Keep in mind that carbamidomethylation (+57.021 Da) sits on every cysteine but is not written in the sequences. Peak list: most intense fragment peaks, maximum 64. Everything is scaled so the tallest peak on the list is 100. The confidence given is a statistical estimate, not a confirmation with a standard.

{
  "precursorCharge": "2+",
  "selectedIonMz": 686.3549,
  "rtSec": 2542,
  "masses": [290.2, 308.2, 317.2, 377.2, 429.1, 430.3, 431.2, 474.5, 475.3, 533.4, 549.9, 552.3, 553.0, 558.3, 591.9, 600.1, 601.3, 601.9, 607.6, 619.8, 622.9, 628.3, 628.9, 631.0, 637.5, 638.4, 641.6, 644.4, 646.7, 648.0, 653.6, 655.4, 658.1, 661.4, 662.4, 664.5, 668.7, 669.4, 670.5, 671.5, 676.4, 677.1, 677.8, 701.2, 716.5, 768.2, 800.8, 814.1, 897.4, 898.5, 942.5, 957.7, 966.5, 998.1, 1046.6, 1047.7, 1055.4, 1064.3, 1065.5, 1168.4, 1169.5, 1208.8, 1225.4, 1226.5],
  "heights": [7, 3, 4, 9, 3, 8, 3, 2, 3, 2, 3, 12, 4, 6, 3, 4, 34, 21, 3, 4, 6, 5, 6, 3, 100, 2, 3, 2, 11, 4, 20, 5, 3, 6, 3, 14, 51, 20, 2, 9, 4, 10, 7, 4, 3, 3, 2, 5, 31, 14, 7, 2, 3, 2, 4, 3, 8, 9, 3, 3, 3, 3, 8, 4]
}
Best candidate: GIHS(+79.97)PEIQLGLK (confidence 0.99)
Monoisotopic mass: 1370.6959 Da
Mass error: -0.5 ppm
Bonds covered: 8 of 11
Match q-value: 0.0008
Protein match: Ankyrin repeat domain-containing protein 31 (Ankrd31, A0A140LI88)
Species: Mus musculus
Precursor neutral mass: 1370.695 Da
Residues whose order the peaks leave open: G1-I2, P5-E6, G10-L11
Marked peaks: b3-H2O 290.2, b3 308.2, y3 317.2, b4-H3PO4 377.2, y4 430.3, y4 isotope 431.2, y10-H3PO4++ 552.3, y5 558.3, y10++ 601.3, parent-H3PO4++ 637.5, y6 671.5, parent-H2O++ 677.1, b6 701.2, b7-H3PO4 716.5, y8 897.4, y8 isotope 898.5, b8 942.5, y9-H3PO4 966.5, y9-H2O 1046.6, y9-H2O isotope 1047.7, b9 1055.4, y9 1064.3, y9 isotope 1065.5, b11 1225.4, b11 isotope 1226.5

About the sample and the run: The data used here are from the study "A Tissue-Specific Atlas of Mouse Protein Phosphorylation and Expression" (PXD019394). The sample is from Mus musculus. Recorded for this sample: run type: fraction series; material: testis; extract: phosphopeptides, SCX-IMAC enrichment; fraction: 8. The digesting enzyme was trypsin. Spectra from LTQ Orbitrap, fragmentation method CID. MS2 resolution: low (0.5 m/z tolerance).